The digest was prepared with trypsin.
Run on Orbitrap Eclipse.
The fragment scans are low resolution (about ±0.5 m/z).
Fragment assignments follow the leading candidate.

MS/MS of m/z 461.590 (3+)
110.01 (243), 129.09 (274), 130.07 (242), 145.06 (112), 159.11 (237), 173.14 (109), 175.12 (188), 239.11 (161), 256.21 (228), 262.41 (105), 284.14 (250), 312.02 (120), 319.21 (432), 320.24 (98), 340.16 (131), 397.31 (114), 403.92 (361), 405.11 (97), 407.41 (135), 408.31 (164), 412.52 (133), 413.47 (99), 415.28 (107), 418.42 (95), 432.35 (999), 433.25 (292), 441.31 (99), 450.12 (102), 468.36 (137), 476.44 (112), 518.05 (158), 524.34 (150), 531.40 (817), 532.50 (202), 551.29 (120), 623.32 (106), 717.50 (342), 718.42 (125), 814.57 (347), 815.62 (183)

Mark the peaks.
175.12 y1 +R, 319.21 y3 +SG, 432.35 y4 +L, 531.40 y5 +V, 717.50 y6 +W, 814.57 y7 +P, 468.36 b4, 476.44 b8^2, 403.92 b11^3 +LSG, 415.28 y4-17, 518.05 y9-18^2, 551.29 b5-18, 110.01 imm H, 159.11 imm W, 433.25 y4 isotope, 532.50 y5 isotope, 718.42 y6 isotope, 815.62 y7 isotope

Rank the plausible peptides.
KTTHTPWVLSGR (99%)

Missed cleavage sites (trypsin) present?
1, after K1.